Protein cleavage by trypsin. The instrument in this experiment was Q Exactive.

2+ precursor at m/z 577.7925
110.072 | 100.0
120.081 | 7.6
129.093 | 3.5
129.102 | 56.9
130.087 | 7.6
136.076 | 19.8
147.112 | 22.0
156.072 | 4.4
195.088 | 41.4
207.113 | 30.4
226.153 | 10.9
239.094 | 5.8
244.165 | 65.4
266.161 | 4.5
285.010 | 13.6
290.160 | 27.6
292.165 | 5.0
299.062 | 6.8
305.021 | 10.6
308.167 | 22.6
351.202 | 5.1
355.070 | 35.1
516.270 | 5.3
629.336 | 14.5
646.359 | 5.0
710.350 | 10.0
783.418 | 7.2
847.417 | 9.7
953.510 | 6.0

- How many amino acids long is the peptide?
  Residues: 10.

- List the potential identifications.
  {"HGLHATFM(+15.99)PK": "99%"}

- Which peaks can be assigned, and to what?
  m/z 110.072: immonium H
m/z 120.081: immonium F
m/z 129.102: y1-H2O
m/z 130.087: y1-NH3
m/z 147.112: y1
m/z 195.088: b2
m/z 226.153: y2-H2O
m/z 244.165: y2
m/z 290.160: b3-H2O
m/z 308.167: b3
m/z 516.270: b5
m/z 646.359: y6-CH4SO
m/z 710.350: y6
m/z 783.418: y7-CH4SO
m/z 847.417: y7

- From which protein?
  Glutamine synthetase (glnA, P12425), residues 225 to 234.